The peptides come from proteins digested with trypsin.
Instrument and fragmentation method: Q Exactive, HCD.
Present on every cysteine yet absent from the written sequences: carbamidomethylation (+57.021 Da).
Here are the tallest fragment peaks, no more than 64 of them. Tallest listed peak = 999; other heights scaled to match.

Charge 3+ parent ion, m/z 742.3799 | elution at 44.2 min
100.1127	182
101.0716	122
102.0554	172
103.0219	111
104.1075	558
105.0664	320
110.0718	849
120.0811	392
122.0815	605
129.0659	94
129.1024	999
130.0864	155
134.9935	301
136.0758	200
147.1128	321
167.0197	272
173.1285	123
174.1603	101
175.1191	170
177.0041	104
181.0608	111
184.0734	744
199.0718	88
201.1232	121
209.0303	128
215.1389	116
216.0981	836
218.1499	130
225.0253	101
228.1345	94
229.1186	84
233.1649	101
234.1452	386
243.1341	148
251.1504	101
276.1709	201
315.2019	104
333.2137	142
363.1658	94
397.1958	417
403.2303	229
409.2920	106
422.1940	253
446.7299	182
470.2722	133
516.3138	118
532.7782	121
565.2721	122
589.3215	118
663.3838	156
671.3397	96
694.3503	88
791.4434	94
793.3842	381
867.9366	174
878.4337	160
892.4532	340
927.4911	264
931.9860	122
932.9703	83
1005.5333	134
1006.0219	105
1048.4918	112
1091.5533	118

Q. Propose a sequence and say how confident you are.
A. SQFKAELEDLHSQLEHVSK (almost certain, 99%)

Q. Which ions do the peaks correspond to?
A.
147.1128	y1
234.1452	y2
333.2137	y3
470.2722	y4
927.4911	y8
532.7782	y9(2+)
589.3215	y10(2+)
867.9366	y15(2+)
931.9860	y16(2+)
216.0981	b2
363.1658	b3
1048.4918	b9
878.4337	b15(2+)
129.1024	y1-H2O
130.0864	y1-NH3
315.2019	y3-H2O
199.0718	b2-NH3
101.0716	imm Q
102.0554	imm E
110.0718	imm H
120.0811	imm F

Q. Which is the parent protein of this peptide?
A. Myosin heavy chain (BOX15_Mlig030327g1, A0A267EE99), residues 1219 to 1237 (shared; other genes: 2).

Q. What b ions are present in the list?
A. b2, b3, b9 and b15.